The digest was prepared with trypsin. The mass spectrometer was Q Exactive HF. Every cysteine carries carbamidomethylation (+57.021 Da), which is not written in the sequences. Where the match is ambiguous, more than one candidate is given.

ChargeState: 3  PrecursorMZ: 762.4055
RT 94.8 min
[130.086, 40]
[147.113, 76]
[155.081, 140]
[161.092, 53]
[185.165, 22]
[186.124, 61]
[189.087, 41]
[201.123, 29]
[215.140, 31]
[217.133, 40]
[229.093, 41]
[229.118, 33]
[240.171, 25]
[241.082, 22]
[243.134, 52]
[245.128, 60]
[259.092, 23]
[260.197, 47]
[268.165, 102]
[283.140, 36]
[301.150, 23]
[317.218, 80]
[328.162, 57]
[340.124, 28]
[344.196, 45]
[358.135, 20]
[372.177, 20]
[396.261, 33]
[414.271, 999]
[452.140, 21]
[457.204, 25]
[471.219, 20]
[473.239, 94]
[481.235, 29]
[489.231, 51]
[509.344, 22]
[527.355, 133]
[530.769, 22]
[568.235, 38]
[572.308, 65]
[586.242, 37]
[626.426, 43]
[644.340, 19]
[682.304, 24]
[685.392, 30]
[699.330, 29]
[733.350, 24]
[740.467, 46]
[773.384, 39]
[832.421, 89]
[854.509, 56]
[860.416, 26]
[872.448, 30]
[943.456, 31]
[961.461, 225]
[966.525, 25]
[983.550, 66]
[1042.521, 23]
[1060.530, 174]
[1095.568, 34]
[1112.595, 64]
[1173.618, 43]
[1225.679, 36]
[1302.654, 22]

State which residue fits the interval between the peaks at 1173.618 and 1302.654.
Spacing 129.036 -> glutamate (E), residue mass 129.043.

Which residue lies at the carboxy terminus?
K = lysine.

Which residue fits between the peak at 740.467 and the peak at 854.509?
Gap 114.042: asparagine (N), residue mass 114.043.

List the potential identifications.
TSDGKPFVEVLEENNVIPGIK - 0.99

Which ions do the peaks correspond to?
y1-NH3 130.09
y1 147.11
int PG 155.08
a2 161.09
int GK 186.12
b2 189.09
int VE-CO 201.12
int LE-CO 215.14
int PF-CO 217.13
int NN 229.09
int VE 229.12
int EE-H2O 241.08
int LE 243.13
int PF 245.13
int EE 259.09
y2 260.20
int IPG 268.17
int DGK 301.15
y3 317.22
int NNV 328.16
int ENN-H2O 340.12
int PFV 344.20
int ENN 358.14
int LEE 372.18
y4-H2O 396.26
y4 414.27
int ENNV 457.20
b5-H2O 471.22
int PFVE 473.24
b9(2+) 481.24
b5 489.23
y5 527.36
b10(2+) 530.77
int PFVEV 572.31
y6 626.43
int PFVEVL 685.39
b7 733.35
y7 740.47
b8 832.42
y8 854.51
b9-H2O 943.46
b9 961.46
y9-NH3 966.53
y9 983.55
b10-H2O 1042.52
b10 1060.53
y10-NH3 1095.57
y10 1112.60
b11 1173.62
y11 1225.68
b12 1302.65

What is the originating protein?
Fructose-bisphosphate aldolase (KK1_006127, A0A151U2K0), residues 83 to 103.

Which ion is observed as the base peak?
It is y4 at m/z 414.271: the last 4 residues (PGIK), charge 1+.